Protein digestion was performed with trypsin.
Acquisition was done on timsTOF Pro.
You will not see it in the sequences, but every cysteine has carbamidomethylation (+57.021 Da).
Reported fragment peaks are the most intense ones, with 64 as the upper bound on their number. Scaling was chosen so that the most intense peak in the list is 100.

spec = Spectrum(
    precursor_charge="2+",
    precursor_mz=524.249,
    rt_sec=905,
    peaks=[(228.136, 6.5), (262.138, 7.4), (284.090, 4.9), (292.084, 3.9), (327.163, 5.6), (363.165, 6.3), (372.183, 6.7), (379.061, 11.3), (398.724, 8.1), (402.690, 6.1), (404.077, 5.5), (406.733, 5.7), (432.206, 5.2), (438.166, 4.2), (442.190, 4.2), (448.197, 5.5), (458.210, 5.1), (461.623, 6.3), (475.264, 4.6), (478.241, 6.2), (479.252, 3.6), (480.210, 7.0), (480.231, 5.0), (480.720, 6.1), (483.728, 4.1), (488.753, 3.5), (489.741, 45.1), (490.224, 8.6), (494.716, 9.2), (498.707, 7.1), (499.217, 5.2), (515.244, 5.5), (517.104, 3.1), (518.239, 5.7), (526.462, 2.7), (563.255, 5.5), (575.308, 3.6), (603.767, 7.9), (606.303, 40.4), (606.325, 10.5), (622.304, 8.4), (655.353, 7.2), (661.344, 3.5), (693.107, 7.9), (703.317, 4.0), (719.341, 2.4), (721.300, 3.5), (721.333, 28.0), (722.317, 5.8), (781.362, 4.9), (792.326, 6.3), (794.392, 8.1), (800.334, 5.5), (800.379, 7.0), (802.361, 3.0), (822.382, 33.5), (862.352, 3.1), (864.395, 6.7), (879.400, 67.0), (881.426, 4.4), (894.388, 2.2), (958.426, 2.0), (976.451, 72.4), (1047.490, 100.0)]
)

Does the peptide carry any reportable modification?
No, nothing to report.

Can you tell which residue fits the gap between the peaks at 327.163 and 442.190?
The difference is 115.027, which corresponds to aspartate (D), residue mass 115.027.

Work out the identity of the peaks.
- 478.241: y4
- 606.303: y5
- 721.333: y6
- 822.382: y7
- 879.400: y8
- 976.451: y9
- 327.163: b4
- 442.190: b5
- 703.317: y6-18
- 402.690: y7-18^2+
- 958.426: y9-18
- 480.210: y9-17^2+
- 515.244: p-18^2+
- 1047.490: p
- 499.217: int PGTDQ

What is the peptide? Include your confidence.
1) APGTDQATMR, 99%

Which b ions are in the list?
b4 and b5.

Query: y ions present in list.
y4, y5, y6, y7, y8 and y9.

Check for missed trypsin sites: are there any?
Missed cleavages: none.

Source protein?
Luciferase-like monooxygenase (CCNA_02034, A0A0H3C8T7), residues 120 to 129.